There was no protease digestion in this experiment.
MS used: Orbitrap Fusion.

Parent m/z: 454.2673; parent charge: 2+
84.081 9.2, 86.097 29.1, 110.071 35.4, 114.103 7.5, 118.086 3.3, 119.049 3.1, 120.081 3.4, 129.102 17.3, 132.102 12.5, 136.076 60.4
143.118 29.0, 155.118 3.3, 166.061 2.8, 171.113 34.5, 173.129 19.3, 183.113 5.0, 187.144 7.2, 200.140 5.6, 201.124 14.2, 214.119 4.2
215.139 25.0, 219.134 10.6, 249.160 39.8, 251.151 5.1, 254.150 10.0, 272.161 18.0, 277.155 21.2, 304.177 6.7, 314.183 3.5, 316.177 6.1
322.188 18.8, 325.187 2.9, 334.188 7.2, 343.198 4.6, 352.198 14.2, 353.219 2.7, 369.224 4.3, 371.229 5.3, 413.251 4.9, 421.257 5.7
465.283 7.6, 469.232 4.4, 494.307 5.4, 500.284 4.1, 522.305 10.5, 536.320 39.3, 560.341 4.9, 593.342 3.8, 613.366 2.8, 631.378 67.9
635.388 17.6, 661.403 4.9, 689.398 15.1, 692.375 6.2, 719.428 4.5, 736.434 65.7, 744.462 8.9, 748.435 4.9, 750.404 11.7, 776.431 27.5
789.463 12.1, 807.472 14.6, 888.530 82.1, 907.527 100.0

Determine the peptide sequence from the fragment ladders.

The precursor ion (m/z 454.2673, charge 2+) has a neutral mass of 906.520 Da.

The y series goes from the C-terminus, and its starting value is water plus a proton (19.018):
y1 132.102: +113.084 = L/I
y2 219.134: +87.032 = S
y(n) 560.341: +341.207 = an unassigned stretch
y(n) 631.378: +71.037 = A
y(n) 744.462: +113.084 = L/I
From the final y ion to the whole peptide (MH+): 163.07 = Y

b ions, from the N-terminus, starting at a proton (1.007):
b2 277.155: +276.148 = a gap, perhaps L/I + Y
b(n) 689.398: +412.243 = an unassigned stretch
b(n) 776.431: +87.033 = S
Final b -> MH+ less water: 113.09 = L/I

Together the steps give YLA[341.207 Da]SL, with each open stretch written as its mass. L = Leu or Ile.

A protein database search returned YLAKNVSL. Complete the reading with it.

341.207 Da is KNV, whose residues add up to 341.206.
Calculated mass 906.517 Da; observed 906.520 Da.

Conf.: very strong, 99%
Matched peaks: 132.102: y1, 219.134: y2, 560.341: y5, 631.378: y6, 744.462: y7, 277.155: b2, 689.398: b6, 776.431: b7, 201.124: y2-H2O, 272.161: y5-NH3^2+, 613.366: y6-H2O, 249.160: a2, 661.403: a6, 748.435: a7, 907.527: parent, 314.183: int. AKN, 413.251: int. AKNV, 84.081: Imm-K-NH3, 86.097: Imm-L/I, 136.076: Imm-Y